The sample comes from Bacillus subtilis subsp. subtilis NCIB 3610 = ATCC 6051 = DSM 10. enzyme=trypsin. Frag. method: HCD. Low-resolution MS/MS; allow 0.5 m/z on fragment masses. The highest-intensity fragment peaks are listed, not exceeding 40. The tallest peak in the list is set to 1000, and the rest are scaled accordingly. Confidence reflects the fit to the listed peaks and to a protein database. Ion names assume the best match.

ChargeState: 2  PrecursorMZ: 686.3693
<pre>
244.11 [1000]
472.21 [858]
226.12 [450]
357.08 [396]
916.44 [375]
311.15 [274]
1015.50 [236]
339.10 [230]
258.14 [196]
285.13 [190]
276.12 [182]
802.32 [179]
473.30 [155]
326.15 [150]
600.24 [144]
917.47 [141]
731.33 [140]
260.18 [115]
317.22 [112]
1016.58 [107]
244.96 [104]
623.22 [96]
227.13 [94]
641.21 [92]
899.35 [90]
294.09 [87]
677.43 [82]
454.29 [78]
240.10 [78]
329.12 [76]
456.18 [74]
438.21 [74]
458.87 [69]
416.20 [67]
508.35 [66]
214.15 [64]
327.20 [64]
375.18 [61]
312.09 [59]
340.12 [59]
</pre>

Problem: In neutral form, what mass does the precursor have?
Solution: 1370.724 Da, obtained as 2 × (m/z − 1.00728).

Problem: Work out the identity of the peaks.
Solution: 276.12 [y2 +EK], 375.18 [y3 +V], 472.21 [y4 +P], 600.24 [y5 +K], 731.33 [y6 +M], 802.32 [y7 +A], 916.44 [y8 +N], 458.87 [y8²⁺], 1015.50 [y9 +V], 508.35 [y9²⁺], 244.11 [b2 +EN], 357.08 [b3 +I], 456.18 [b4 +V], 641.21 [b6 +NA], 258.14 [y2-H2O], 454.29 [y4-H2O], 899.35 [y8-NH3], 226.12 [b2-H2O], 339.10 [b3-H2O], 438.21 [b4-H2O], 623.22 [b6-H2O], 329.12 [a3], 677.43 [p-H2O²⁺], 473.30 [y4 iso1], 917.47 [y8 iso1], 1016.58 [y9 iso1]

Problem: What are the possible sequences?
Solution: ENIVNAMKPVEK
Probability correct: 0.99

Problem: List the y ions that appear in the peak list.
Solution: y2, y3, y4, y5, y6, y7, y8 and y9.

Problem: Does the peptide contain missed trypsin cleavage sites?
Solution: There are none.

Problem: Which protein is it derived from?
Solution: Vegetative catalase (katA, P26901), residues 438 to 449.

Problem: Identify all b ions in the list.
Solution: b2, b3, b4 and b6.